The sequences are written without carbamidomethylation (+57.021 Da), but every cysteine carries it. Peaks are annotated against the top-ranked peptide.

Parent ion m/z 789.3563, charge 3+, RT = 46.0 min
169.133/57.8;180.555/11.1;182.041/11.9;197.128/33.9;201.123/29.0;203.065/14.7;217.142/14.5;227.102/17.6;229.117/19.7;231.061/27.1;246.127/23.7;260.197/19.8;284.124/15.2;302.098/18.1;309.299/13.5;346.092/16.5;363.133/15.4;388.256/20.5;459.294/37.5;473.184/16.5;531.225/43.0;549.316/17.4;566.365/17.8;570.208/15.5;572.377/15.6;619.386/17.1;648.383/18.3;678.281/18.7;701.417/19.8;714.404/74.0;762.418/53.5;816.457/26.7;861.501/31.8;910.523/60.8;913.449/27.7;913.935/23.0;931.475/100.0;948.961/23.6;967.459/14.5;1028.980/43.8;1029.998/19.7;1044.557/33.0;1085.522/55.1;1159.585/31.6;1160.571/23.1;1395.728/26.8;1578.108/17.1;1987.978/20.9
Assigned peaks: 260.197 = y2, 388.256 = y3, 459.294 = y4, 572.377 = y5, 701.417 = y6, 931.475 = y8, 1044.557 = y9, 1159.585 = y10, 363.133 = b3, 678.281 = b6, 531.225 = b5-H2O, 302.098 = internal-DDA
What it could be:
* SQM(+15.99)SVELDDDADLDDELAQLK (prob. 0.99)
PTMs: oxidation on M3
Elemental formula: C96H156N24O43S
Theoretical neutral mass: 2365.0479 Da
Error: -0.3 ppm
Share of listed intensity explained: 28%
Bond coverage: 10 of 20
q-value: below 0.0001
Observed mass: 2365.047 Da
Probably mixed in: HLAGGLVNVLNGANQPVPEDLIK, 3+, precursor 790.10. Ions: 549.316 = b6, 648.383 = b7, 714.404 = y6, 861.501 = b9, 910.523 = y8

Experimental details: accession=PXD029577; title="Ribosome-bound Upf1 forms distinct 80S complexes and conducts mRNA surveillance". The sample originates from Saccharomyces cerevisiae. The study asks when and how the nonsense-mediated mRNA decay factors Upf1, Upf2 and Upf3 associate with ribosomes in yeast. FLAG-tagged wild-type and mutant Upf proteins were immunopurified with their bound ribosomes, and the input and immunopurified ribosome fractions were analysed by mass spectrometry. Biological triplicates of each strain were measured in technical triplicate. RNase I-digested lysates; anti-FLAG immunopurification of ribosomes; sucrose cushion pelleting; short SDS-PAGE, in-gel trypsin digestion; nanoLC C18 reversed-phase, 60 min gradient; data-dependent HCD MS/MS on Orbitrap Fusion Lumos or Q Exactive. The sample: method: Orbitrap Fusion Lumos, C-terminal FLAG tag dataset. The protein sample was treated with trypsin for digestion.